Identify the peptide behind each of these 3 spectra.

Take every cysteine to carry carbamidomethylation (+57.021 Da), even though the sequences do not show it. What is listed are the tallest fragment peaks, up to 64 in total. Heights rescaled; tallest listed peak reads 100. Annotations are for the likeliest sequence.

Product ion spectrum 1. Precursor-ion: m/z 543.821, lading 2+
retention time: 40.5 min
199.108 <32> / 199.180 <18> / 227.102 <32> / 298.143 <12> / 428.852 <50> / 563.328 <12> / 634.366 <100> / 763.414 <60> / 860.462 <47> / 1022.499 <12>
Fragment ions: 563.328 is y5+, 634.366 is y6+ +A, 763.414 is y7+ +E, 860.462 is y8+ +P, 199.180 is a2+, 199.108 is internal-PE-CO, 227.102 is internal-PE
Peptide call: LLPEAFAVAR
Estimated confidence: probable, 90%

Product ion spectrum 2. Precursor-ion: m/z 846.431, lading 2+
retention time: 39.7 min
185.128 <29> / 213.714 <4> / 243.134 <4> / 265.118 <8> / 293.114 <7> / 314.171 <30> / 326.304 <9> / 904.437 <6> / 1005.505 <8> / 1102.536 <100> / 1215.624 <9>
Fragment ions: 1102.536 is y9+, 1215.624 is y10+ +L, 243.134 is b2+ +LE, 904.437 is b8+, 185.128 is internal-LA
Peptide call: LESFLAQDQDLKER
Estimated confidence: probable, 90%

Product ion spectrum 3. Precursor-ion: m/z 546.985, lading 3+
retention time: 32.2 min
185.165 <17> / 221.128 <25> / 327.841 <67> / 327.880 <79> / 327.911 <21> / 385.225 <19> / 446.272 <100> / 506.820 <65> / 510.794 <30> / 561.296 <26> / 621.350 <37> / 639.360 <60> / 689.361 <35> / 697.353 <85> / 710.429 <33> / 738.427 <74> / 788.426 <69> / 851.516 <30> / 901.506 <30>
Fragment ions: 446.272 is y4+, 561.296 is y5+ +D, 689.361 is y6+ +Q, 788.426 is y7+ +V, 901.506 is y8+ +L, 639.360 is b7+, 738.427 is b8+ +V, 851.516 is b9+ +L, 621.350 is b7-H2O+, 710.429 is a8+
Peptide call: GRGPVATVLVQDGTLR
Estimated confidence: probable, 90%

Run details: Proteins were cut into peptides with trypsin. The measurements used Q Exactive as the mass spectrometer and HCD for fragmentation.